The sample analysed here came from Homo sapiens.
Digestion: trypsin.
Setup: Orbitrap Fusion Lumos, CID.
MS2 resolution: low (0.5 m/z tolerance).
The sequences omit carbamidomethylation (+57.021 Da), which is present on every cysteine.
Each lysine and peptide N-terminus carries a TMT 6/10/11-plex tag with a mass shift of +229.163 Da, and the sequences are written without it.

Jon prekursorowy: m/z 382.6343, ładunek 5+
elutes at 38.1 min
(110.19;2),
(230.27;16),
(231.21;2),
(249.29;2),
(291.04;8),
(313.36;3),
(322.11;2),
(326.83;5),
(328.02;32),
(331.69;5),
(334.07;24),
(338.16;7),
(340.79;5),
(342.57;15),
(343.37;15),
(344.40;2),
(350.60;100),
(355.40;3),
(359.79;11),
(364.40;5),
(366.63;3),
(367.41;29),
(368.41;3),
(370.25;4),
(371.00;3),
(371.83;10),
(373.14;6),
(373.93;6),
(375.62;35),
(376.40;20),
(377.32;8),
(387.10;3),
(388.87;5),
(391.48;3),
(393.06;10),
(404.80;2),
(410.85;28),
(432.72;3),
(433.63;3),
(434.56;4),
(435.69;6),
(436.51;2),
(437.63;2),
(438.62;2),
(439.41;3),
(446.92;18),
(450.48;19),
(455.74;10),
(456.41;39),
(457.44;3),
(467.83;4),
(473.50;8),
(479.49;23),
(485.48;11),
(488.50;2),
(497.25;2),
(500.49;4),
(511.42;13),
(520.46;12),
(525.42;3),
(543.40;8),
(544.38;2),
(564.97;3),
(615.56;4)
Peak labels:
H immonium: 110.19
b1: 343.37
y2++: 367.41
b8+++: 393.06
y6+++: 410.85
b6-H2O++: 446.92
b6++: 455.74
y8+++: 485.48
b7-H2O++: 511.42
b7++: 520.46
b3: 543.40
b3 13C: 544.38
First choice: ILSHTEEHKK, 0.99
Mods: only the fixed ones
Matched intensity: 24%
Bond coverage: 7 of 9
Measured neutral mass: 1908.135 Da